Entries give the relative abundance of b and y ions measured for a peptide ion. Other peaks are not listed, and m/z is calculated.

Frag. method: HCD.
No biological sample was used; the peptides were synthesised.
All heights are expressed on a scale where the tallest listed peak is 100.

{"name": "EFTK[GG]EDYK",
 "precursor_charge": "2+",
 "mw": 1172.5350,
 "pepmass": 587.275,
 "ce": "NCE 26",
 "peak_list": [[147.113,22,"y1"],[277.118,15,"b2"],[310.176,100,"y2"],[378.166,2,"b3"],[398.695,5,"y5 2+"],[425.203,22,"y3"],[449.219,37,"y6 2+"],[522.753,16,"y7 2+"],[554.246,50,"y4"],[620.304,2,"b4"],[749.346,2,"b5"],[796.384,35,"y5"],[864.373,12,"b6"],[897.431,75,"y6"],[1027.437,3,"b7"],[1044.500,3,"y7"]]}

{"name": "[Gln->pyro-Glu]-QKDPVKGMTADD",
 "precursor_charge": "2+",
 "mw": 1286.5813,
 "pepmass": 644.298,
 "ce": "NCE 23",
 "peak_list": [[134.045,5,"y1"],[240.134,14,"b2"],[249.072,30,"y2"],[320.109,9,"y3"],[355.161,48,"b3"],[421.157,10,"y4"],[452.214,1,"b4"],[467.221,2,"y9 2+"],[484.747,3,"b9 2+"],[520.266,9,"b10 2+"],[524.734,3,"y10 2+"],[551.282,19,"b5"],[577.779,100,"b11 2+"],[609.218,10,"y6"],[679.377,16,"b6"],[736.399,2,"b7"],[737.313,16,"y7"],[836.382,1,"y8"],[867.439,10,"b8"],[933.435,39,"y9"],[968.487,12,"b9"],[1039.524,24,"b10"],[1048.462,8,"y10"],[1154.551,3,"b11"]]}

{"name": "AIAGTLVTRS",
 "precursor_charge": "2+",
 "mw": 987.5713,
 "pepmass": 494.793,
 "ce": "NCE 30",
 "peak_list": [[185.128,43,"b2"],[256.166,7,"b3"],[262.151,2,"y2"],[313.187,2,"b4"],[363.199,9,"y3"],[414.235,3,"b5"],[462.267,21,"y4"],[575.351,16,"y5"],[676.399,10,"y6"],[733.420,35,"y7"],[804.457,100,"y8"]]}

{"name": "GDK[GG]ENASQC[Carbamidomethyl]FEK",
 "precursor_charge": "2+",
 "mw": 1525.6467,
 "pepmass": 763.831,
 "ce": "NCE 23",
 "peak_list": [[147.113,16,"y1"],[276.155,14,"y2"],[415.194,39,"b3"],[423.224,17,"y3"],[544.236,30,"b4"],[583.254,28,"y4"],[658.279,14,"b5"],[677.806,100,"y10 2+"],[711.313,29,"y5"],[729.316,46,"b6"],[735.320,28,"y11 2+"],[798.345,59,"y6"],[869.382,39,"y7"],[944.407,16,"b8"],[983.425,78,"y8"],[1104.438,11,"b9"],[1112.468,66,"y9"],[1251.506,12,"b10"],[1380.548,19,"b11"]]}